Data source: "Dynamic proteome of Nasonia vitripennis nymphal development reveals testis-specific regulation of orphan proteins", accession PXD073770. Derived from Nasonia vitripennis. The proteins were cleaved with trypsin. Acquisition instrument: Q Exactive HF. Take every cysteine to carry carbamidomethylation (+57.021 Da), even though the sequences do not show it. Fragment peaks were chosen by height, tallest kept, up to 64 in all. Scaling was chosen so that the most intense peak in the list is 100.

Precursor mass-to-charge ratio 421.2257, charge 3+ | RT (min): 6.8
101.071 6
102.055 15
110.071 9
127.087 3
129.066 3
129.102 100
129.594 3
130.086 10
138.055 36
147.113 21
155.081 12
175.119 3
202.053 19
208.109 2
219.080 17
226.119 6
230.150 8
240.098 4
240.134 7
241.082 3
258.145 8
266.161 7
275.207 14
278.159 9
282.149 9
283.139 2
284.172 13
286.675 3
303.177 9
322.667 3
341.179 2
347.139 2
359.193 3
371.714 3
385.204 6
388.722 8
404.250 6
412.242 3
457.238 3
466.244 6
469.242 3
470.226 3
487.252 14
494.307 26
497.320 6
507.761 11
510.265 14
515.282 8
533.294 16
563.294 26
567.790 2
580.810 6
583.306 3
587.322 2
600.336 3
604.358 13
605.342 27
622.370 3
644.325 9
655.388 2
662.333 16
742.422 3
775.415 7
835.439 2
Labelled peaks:
mz,ion
129.102,y1-H2O
147.113,y1
533.294,y4
662.333,y5
102.055,Imm-E
487.252,b4
275.207,y2
507.761,y8-H2O^2
130.086,y1-NH3
644.325,y5-H2O
258.145,y4-H2O^2
515.282,y4-H2O
230.150,b2
775.415,y6
101.071,Imm-Q
580.810,y9^2
404.250,y3
322.667,y5-H2O^2
470.226,b4-NH3
600.336,b5
583.306,b5-NH3
129.594,y2-NH3^2
469.242,b4-H2O
359.193,b3
341.179,b3-H2O
Ranking:
  TKEQLEEEKK | 99%
Modified residues: none | Monoisotopic mass: 1260.6561 Da | Observed mass: 1260.655 Da | Residues the ladder does not order: none